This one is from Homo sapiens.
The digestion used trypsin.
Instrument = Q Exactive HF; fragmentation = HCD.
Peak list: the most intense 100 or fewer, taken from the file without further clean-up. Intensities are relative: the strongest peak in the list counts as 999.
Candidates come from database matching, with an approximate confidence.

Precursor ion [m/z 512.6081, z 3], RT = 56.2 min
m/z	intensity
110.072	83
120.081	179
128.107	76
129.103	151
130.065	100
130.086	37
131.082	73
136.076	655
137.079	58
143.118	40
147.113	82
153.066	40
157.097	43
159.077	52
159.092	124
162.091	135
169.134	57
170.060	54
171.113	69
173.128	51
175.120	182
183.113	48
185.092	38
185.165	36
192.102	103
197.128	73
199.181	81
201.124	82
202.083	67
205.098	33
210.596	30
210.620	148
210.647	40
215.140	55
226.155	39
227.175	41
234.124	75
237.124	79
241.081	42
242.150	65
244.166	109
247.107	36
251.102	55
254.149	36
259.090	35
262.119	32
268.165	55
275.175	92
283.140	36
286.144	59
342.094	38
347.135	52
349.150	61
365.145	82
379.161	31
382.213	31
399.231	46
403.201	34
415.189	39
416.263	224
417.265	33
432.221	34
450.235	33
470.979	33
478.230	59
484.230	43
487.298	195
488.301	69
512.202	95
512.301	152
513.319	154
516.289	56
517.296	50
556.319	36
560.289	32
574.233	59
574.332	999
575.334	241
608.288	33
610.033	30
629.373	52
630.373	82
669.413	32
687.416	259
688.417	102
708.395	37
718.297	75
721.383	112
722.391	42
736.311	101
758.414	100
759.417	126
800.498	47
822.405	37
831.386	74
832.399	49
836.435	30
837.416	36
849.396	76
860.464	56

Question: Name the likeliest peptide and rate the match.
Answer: TGYGVEELISALQR [confident]

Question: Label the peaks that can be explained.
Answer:
129.103: int. GV-CO
131.082: a_2
136.076: Imm-Y
137.079: Imm-Y isotope
157.097: int. GV
159.077: b_2
173.128: int. IS-CO
175.120: y_1
183.113: int. IS-H2O
199.181: int. LI-CO
201.124: int. IS
227.175: int. LI
241.081: int. EE-H2O
242.150: int. LQ
259.090: int. EE
379.161: b_4
399.231: y_3-NH3
416.263: y_3
417.265: y_3 isotope
450.235: a_5
478.230: b_5
487.298: y_4
488.301: y_4 isotope
556.319: y_5-H2O
574.332: y_5
575.334: y_5 isotope
669.413: y_6-H2O
687.416: y_6
688.417: y_6 isotope
718.297: b_7-H2O
736.311: b_7
800.498: y_7
831.386: b_8-H2O
849.396: b_8

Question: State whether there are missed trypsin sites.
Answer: It has none.

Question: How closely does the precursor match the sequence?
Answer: Computed m/z 512.6070, giving +2.2 ppm error.